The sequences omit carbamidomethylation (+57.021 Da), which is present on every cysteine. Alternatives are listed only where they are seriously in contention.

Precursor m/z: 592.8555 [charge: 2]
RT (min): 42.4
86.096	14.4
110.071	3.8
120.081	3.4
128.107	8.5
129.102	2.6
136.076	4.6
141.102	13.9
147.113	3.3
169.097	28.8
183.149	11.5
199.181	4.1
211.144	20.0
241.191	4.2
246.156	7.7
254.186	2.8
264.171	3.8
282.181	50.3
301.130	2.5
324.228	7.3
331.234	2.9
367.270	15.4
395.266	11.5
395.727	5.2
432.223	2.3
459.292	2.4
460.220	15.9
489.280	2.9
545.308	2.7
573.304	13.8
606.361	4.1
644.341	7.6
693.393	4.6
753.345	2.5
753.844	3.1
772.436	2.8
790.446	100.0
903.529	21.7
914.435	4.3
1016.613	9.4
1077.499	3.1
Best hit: APIIPSFQIAK
Assignment confidence: almost certain, 99%
Modifications: none | Molecular formula: C57H93N13O14 | Calculated mass: 1183.6965 Da | Mass error: -0.0 ppm | Intensity explained: 87% | Observed mass: 1183.696 Da | Specificity: one end was not made by the enzyme
Fragment assignments:
* 147.113 = y1
* 331.234 = y3
* 459.292 = y4
* 606.361 = y5
* 693.393 = y6
* 790.446 = y7
* 395.727 = y7^2+
* 903.529 = y8
* 1016.613 = y9
* 169.097 = b2
* 282.181 = b3
* 395.266 = b4
* 129.102 = y1-H2O
* 772.436 = y7-H2O
* 264.171 = b3-H2O
* 141.102 = a2
* 254.186 = a3
* 367.270 = a4
* 183.149 = internal PI-CO
* 211.144 = internal PI
* 324.228 = internal PII
* 460.220 = internal PSFQ
* 573.304 = internal PSFQI
* 644.341 = internal PSFQIA
* 86.096 = imm L/I
* 120.081 = imm F

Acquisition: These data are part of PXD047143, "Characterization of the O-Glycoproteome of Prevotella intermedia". Organism: Prevotella intermedia ATCC 25611 = DSM 20706. Sample details: strain: ATCC 25611. Digested with trypsin. The instrument was Orbitrap Fusion Lumos.